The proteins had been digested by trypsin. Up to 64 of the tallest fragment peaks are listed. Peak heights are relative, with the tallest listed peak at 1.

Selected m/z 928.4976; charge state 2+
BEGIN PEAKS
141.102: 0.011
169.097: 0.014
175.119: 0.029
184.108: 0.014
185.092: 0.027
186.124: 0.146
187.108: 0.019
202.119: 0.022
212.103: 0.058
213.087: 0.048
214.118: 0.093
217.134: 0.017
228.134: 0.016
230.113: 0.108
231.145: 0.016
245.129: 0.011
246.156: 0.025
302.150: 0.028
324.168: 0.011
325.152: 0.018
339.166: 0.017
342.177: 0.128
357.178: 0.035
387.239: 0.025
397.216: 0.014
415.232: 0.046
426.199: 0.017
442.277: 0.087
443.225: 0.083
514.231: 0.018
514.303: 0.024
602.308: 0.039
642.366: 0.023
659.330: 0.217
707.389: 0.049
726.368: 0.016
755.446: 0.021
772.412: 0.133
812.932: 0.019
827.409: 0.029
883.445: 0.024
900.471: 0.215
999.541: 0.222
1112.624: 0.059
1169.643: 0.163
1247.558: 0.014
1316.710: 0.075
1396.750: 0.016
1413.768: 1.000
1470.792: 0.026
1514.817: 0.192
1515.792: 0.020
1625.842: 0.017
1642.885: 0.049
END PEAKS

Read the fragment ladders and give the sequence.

The neutral mass of the precursor (m/z 928.4976, 2+) is 1854.981 Da.

The y ions, taken from the C-terminus, build up from water plus a proton (19.018):
y1 175.119: +156.101 = R
y2 246.156: +71.037 = A
y4 442.277: +196.121 = possibly P + V
y5 602.308: +160.031 = C(+57.02)
y6 659.330: +57.022 = G
y7 772.412: +113.082 = L/I
y8 900.471: +128.059 = Q
y9 999.541: +99.070 = V
y10 1112.624: +113.083 = L/I
y11 1169.643: +57.019 = G
y12 1316.710: +147.067 = F
y13 1413.768: +97.058 = P
y14 1514.817: +101.049 = T
y15 1642.885: +128.068 = Q
Mass difference, last y ion to MH+: 213.10 = possibly G + R, or N + V

b fragments, read from the N-terminus, starting with one proton (1.007):
b2 214.118: +213.111 = possibly G + R, or N + V
b3 342.177: +128.059 = Q
b4 443.225: +101.048 = T

What the steps support is {213.111}QTPFGLVQLGC[Carbamidomethyl]{196.121}AR; they leave the rest open. Read L as L or I.

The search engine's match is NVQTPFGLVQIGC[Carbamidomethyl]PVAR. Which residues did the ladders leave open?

213.111 = NV (calculated 213.111)
196.121 = PV (calculated 196.121)
Whole peptide: calculated 1854.977 Da, measured 1854.981.

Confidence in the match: 0.99
Fragment assignments: 175.119 -> y1 | 186.124 -> a2 | 202.119 -> int QT-CO | 212.103 -> int QT-H2O | 214.118 -> b2 | 217.134 -> int PF-CO | 228.134 -> int VQ | 230.113 -> int QT | 245.129 -> int PF | 246.156 -> y2 | 302.150 -> int PFG | 324.168 -> b3-H2O | 325.152 -> b3-NH3 | 342.177 -> b3 | 415.232 -> a4 | 426.199 -> b4-NH3 | 442.277 -> y4 | 443.225 -> b4 | 514.303 -> int PFGLV | 602.308 -> y5 | 659.330 -> y6 | 707.389 -> y13²⁺ | 772.412 -> y7 | 812.932 -> y15-H2O²⁺ | 883.445 -> y8-NH3 | 900.471 -> y8 | 999.541 -> y9 | 1112.624 -> y10 | 1169.643 -> y11 | 1316.710 -> y12 | 1396.750 -> y13-NH3 | 1413.768 -> y13 | 1514.817 -> y14 | 1625.842 -> y15-NH3 | 1642.885 -> y15